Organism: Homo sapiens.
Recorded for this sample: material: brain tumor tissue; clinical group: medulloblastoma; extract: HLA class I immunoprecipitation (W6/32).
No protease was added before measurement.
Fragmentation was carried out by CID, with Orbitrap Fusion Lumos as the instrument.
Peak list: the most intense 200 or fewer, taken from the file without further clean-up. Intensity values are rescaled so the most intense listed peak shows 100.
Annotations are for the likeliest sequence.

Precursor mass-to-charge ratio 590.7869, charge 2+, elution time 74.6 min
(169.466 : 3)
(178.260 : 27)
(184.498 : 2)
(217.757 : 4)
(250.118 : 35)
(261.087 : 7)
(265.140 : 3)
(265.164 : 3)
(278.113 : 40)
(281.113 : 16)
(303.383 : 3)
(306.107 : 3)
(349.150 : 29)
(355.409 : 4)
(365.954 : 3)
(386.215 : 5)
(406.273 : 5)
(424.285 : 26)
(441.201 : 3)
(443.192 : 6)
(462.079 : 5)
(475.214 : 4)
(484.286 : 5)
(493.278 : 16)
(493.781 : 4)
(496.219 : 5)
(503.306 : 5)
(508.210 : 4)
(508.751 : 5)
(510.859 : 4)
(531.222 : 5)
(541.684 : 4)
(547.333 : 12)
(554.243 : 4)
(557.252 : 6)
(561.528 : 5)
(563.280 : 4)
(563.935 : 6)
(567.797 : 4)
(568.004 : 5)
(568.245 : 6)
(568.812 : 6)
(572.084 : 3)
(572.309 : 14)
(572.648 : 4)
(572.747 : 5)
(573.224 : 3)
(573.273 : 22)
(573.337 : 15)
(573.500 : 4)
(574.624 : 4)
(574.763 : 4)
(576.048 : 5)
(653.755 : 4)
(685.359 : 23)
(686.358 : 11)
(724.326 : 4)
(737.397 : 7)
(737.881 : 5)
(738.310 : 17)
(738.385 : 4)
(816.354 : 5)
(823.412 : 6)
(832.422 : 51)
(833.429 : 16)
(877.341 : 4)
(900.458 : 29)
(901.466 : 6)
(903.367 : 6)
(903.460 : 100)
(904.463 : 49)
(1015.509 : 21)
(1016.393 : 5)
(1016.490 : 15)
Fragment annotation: [(903.460, "y7+"), (832.422, "y6+"), (904.463, "y7+ iso1"), (278.113, "b2+"), (250.118, "a2+"), (349.150, "b3+"), (900.458, "b7+"), (685.359, "y5+"), (281.113, "y2+"), (833.429, "y6+ iso1"), (686.358, "y5+ iso1"), (737.397, "b6+"), (261.087, "b2-NH3+"), (901.466, "b7+ iso1"), (496.219, "b4+")]
Sequences that fit:
1. NYAFKIYDF (confident)
Monoisotopic mass: 1179.5601 Da | Precursor mass error: -0.7 ppm | Explained intensity: 51% | Bond coverage: 5 of 8 | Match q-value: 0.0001 | Source protein: Calcium and integrin-binding family member 2 (CIB2, O75838) | Organism: Homo sapiens | Precursor neutral mass: 1179.559 Da